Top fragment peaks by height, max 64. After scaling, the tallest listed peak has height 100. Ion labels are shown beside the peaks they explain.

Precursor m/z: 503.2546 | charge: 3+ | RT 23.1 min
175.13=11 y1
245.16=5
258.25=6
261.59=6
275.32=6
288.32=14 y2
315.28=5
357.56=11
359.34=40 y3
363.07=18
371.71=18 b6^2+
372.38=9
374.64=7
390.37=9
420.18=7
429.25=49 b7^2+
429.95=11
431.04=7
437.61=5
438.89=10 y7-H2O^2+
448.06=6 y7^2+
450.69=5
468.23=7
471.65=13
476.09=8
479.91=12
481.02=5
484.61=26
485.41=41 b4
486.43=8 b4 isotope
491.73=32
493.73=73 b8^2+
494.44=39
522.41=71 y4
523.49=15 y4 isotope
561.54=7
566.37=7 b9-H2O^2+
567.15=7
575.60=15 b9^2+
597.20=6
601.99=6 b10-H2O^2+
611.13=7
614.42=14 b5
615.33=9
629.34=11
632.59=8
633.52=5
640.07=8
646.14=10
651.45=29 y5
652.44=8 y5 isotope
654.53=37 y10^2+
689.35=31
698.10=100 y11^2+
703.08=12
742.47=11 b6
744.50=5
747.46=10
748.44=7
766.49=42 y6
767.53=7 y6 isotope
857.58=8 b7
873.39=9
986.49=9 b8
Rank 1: ISRQEQDEYAIR
Conf.: almost certain
Molecular formula: C63H102N20O23; Calculated mass: 1506.7427 Da; Error: -0.5 ppm; Share of listed intensity explained: 61%; Backbone bonds with an ion: 10 of 11

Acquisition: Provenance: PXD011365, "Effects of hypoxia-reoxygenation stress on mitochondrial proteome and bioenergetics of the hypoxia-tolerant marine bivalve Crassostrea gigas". The sample is from Magallana gigas. Sample details: material: gill mitochondria. The proteins had been digested by trypsin. The technique used to fragment the peptides was CID. Fragment tolerance: 0.5 m/z.